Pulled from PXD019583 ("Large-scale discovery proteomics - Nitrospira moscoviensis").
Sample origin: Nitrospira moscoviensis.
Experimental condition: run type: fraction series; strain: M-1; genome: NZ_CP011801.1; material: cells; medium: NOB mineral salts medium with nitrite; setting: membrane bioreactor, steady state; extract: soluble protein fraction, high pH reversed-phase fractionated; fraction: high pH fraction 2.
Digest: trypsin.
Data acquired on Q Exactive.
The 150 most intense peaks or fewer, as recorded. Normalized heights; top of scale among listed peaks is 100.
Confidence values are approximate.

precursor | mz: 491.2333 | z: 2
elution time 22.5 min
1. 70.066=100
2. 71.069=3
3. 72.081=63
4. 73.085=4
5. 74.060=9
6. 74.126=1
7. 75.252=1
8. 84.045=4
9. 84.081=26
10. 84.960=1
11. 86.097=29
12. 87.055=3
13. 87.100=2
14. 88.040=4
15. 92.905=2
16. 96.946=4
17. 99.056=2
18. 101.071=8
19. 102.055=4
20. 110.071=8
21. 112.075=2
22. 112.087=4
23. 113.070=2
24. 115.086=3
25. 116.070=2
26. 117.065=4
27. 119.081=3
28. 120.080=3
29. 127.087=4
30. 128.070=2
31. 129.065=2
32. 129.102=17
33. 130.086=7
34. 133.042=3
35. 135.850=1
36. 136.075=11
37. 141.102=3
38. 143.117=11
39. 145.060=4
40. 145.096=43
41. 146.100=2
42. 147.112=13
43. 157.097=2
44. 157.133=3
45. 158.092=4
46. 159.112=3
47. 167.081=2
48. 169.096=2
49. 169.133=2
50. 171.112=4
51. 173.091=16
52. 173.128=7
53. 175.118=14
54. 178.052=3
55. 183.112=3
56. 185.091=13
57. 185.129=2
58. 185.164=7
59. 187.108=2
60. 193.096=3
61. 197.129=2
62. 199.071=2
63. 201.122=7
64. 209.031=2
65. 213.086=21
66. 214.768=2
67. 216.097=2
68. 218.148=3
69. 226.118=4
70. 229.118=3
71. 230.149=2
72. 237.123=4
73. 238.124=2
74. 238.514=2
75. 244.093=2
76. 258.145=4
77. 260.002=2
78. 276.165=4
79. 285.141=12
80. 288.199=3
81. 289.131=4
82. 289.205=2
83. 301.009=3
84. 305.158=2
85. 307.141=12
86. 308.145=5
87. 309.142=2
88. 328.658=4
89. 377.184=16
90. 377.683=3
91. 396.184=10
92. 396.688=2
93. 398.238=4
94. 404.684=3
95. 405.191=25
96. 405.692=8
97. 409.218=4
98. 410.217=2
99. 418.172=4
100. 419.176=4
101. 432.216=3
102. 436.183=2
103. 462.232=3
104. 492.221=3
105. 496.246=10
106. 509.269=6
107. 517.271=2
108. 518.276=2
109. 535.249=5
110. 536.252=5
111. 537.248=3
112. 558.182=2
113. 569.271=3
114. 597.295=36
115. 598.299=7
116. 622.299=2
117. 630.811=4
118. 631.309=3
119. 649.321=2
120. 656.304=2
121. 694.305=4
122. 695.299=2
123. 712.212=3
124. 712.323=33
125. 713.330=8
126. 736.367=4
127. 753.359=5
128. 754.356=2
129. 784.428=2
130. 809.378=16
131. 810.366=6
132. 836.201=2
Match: TAPDTSSFR, firm, 99%
PTMs: none; Calculated monoisotopic mass: 980.4563 Da; Precursor mass error: -4.4 ppm; Species: Nitrospira moscoviensis; Measured neutral mass: 980.452 Da; Order taken from the database: T1-A2, S7-F8
Matched peaks: 175.12 [y1 +R] | 409.22 [y3 +SF] | 496.25 [y4 +S] | 597.30 [y5 +T] | 712.32 [y6 +D] | 809.38 [y7 +P] | 405.19 [y7++] | 173.09 [b2 +TA] | 158.09 [y1-NH3] | 305.16 [y2-NH3] | 695.30 [y6-NH3] | 396.18 [y7-H2O++] | 74.06 [a1] | 145.10 [a2] | 141.10 [int AP-CO] | 169.10 [int AP] | 185.09 [int PD-CO] | 213.09 [int PD] | 70.07 [Imm-P] | 88.04 [Imm-D] | 112.09 [Imm-R-NH3] | 120.08 [Imm-F] | 71.07 [Imm-P 13C] | 146.10 [a2 13C] | 396.69 [y7-H2O++ 13C] | 405.69 [y7++ 13C] | 598.30 [y5 13C] | 713.33 [y6 13C]